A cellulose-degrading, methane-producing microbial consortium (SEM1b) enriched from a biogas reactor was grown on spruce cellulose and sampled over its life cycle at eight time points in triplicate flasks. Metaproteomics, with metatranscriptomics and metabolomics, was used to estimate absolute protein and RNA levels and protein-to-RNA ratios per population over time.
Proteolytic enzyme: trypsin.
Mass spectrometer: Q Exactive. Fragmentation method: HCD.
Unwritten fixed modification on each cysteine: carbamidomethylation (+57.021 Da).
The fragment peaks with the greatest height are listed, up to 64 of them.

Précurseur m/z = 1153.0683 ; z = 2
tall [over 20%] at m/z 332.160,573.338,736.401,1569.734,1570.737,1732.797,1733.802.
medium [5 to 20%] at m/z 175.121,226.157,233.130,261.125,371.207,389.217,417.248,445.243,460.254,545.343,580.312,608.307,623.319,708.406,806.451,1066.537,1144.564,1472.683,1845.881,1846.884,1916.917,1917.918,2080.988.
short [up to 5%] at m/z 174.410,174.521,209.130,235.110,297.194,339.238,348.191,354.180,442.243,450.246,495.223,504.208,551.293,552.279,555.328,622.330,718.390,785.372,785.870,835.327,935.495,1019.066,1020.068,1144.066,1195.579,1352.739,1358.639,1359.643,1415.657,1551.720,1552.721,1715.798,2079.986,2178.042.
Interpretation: KPYAIYPGGYEMEALATGAFR
Confidence in the match: moderate
Alternative assignments: PKYAIYPGGYEMEALATGAFR [very weak]
Precursor neutral mass: 2304.122 Da
Identified fragments, assuming the first: 175.12 (y1), 450.25 (y4), 551.29 (y5), 622.33 (y6), 806.45 (y8), 935.50 (y9), 1066.54 (y10), 1195.58 (y11), 1358.64 (y12), 1415.66 (y13), 1472.68 (y14), 1569.73 (y15), 785.37 (y15++), 1732.80 (y16), 1845.88 (y17), 1916.92 (y18), 2079.99 (y19), 226.16 (b2), 389.22 (b3), 460.25 (b4), 573.34 (b5), 736.40 (b6), 785.87 (b14++), 1551.72 (y15-H2O), 209.13 (b2-NH3), 371.21 (b3-H2O), 442.24 (b4-H2O), 555.33 (b5-H2O), 718.39 (b6-H2O), 1552.72 (b14-H2O), 545.34 (a5), 708.41 (a6), 1144.07 (precursor-H2O++), 1144.56 (precursor-NH3++), 233.13 (internal PY-CO), 235.11 (internal YA), 261.13 (internal PY), 332.16 (internal PYA), 348.19 (internal YAI), 445.24 (internal PYAI), 504.21 (internal PGGYE), 608.31 (internal PYAIY), 1359.64 (y12 13C), 1570.74 (y15 13C), 1733.80 (y16 13C), 1846.88 (y17 13C), 1917.92 (y18 13C)